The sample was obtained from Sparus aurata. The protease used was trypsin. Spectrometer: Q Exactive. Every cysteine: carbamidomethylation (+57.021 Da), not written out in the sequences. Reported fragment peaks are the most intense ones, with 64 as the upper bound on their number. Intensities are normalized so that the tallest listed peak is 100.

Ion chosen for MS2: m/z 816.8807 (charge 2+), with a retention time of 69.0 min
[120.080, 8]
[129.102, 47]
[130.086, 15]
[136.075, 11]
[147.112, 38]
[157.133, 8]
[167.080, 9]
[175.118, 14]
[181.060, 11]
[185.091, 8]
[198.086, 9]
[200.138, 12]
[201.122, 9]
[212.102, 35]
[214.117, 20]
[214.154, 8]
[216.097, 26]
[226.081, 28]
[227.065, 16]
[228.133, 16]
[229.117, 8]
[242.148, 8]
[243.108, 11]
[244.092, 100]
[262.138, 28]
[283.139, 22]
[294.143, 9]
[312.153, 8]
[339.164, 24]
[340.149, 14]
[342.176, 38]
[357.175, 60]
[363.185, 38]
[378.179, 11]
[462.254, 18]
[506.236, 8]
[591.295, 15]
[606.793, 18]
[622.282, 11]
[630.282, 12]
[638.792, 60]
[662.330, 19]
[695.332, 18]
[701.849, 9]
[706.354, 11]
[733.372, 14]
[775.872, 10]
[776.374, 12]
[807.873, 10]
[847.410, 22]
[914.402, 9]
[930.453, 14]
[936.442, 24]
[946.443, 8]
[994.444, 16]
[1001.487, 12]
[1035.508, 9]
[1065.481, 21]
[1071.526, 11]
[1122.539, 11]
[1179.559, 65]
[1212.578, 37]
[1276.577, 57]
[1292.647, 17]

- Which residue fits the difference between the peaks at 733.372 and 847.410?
  The observed gap, 114.038, agrees with the residue mass of asparagine (N), 114.043.

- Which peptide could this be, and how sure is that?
  QDLPNAM[+15.9949]NAAEVTDK
Conf.: very high
Alternative assignments: none close

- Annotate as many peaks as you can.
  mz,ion
147.11,y_1
262.14,y_2
363.19,y_3
462.25,y_4
591.30,y_5
662.33,y_6
733.37,y_7
847.41,y_8
994.44,y_9
1065.48,y_10
1276.58,y_12
638.79,y_12++
695.33,y_13++
244.09,b_2
357.18,b_3
129.10,y_1-H2O
130.09,y_1-NH3
930.45,y_9-CH4SO
1001.49,y_10-CH4SO
1212.58,y_12-CH4SO
606.79,y_12-CH4SO++
630.28,y_12-NH3++
226.08,b_2-H2O
227.07,b_2-NH3
339.16,b_3-H2O
340.15,b_3-NH3
622.28,b_6-NH3
216.10,a_2
807.87,p-H2O++
201.12,int VT
212.10,int PN
229.12,int DL
283.14,int PNA
Likely interfering peptide: VNQIGSVTESLQACK, 2+, precursor 817.41. Ions: b_2 214.12, b_3 342.18, y_3 378.18, y_4 506.24, y_6 706.35, y_8 936.44, y_9 1035.51, y_10 1122.54, y_11 1179.56, y_12 1292.65